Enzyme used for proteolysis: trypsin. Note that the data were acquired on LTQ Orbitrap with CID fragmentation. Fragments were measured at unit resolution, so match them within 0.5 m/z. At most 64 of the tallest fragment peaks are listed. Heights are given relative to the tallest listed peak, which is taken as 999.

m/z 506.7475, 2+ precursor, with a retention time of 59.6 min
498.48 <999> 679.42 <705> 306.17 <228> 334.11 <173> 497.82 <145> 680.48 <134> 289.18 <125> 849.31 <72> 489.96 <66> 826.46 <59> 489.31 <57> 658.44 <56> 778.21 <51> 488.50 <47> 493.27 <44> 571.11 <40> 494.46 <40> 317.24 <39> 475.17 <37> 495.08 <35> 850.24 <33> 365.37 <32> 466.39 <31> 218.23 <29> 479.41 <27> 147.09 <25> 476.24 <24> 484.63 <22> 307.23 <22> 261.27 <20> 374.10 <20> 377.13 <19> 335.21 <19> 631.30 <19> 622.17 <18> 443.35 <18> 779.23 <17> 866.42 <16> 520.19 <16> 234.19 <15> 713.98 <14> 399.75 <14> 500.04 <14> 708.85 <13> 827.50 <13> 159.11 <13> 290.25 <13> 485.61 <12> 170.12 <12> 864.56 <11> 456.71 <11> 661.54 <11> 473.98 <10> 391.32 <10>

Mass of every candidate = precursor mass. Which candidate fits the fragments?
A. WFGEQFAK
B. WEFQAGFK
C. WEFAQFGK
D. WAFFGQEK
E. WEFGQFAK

A fits best.

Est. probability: 99%
Explained peaks:
m/z 147.09: y1
m/z 218.23: y2
m/z 306.17: a2
m/z 334.11: b2
m/z 365.37: y3
m/z 493.27: y4
m/z 497.82: precursor-H2O++
m/z 679.42: y6
m/z 680.48: y6 iso1
m/z 826.46: y7
m/z 827.50: y7 iso1